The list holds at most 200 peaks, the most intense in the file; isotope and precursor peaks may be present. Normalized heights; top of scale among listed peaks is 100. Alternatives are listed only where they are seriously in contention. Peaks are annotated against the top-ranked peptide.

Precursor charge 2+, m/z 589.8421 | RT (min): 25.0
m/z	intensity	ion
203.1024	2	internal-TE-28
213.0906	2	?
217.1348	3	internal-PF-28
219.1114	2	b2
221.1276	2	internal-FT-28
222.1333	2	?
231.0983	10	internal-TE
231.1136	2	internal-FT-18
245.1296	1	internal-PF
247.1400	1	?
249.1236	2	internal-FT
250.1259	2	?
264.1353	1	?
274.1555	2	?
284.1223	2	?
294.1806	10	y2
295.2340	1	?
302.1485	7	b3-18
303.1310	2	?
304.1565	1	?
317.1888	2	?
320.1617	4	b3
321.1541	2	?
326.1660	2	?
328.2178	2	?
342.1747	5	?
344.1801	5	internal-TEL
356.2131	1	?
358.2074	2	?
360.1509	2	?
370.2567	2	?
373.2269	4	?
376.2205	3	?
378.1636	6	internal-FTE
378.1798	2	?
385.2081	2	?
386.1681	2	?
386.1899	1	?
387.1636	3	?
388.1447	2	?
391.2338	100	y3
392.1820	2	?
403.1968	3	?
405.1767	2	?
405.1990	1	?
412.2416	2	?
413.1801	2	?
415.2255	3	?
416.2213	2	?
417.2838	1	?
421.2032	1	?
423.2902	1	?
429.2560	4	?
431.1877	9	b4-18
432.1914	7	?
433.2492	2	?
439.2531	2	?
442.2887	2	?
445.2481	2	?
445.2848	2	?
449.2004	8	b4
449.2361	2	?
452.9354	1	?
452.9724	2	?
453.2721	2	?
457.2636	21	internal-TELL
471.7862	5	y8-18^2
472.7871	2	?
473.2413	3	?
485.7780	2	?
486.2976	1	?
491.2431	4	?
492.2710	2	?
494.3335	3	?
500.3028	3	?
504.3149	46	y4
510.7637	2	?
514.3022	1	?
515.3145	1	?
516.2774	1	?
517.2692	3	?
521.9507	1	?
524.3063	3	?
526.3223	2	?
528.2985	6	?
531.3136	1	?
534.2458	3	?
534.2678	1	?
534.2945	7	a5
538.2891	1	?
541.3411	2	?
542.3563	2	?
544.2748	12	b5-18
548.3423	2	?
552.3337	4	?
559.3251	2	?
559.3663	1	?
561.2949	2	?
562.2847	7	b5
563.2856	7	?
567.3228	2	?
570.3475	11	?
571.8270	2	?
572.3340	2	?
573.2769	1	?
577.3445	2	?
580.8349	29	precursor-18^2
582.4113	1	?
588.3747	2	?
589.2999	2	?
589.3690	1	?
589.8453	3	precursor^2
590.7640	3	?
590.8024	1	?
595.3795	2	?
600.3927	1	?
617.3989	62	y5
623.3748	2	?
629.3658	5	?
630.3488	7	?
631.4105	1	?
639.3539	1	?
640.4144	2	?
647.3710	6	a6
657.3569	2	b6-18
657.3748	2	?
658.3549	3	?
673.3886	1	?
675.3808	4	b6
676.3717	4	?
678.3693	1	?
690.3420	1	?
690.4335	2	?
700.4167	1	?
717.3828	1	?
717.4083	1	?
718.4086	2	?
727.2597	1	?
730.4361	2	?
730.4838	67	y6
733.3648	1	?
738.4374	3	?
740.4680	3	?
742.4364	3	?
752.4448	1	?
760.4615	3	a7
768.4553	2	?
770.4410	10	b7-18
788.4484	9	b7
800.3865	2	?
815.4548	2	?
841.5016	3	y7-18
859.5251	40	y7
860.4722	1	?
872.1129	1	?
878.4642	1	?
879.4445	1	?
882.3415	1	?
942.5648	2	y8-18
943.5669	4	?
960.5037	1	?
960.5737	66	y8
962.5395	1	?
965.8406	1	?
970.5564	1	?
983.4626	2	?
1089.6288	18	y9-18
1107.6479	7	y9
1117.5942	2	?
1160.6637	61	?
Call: AFTELLLPFK
Match confidence: 0.99
Competing matches: none
Calculated monoisotopic mass: 1177.6747 Da | Cleavages seen: 8 of 9 | From protein: TPR repeat-containing protein (Amuc_0316, B2UMV2) | Neutral mass: 1177.670 Da | Order taken from the database: F9-K10

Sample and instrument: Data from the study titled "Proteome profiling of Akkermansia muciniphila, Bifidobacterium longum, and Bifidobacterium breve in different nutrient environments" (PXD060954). Derived from Akkermansia muciniphila ATCC BAA-835. Recorded for this sample: strain: ATCC BAA-835; treatment: monoculture; medium: BHI base medium; material: cell pellet; time: 24 h. The sample was digested using trypsin. Acquired on timsTOF Pro.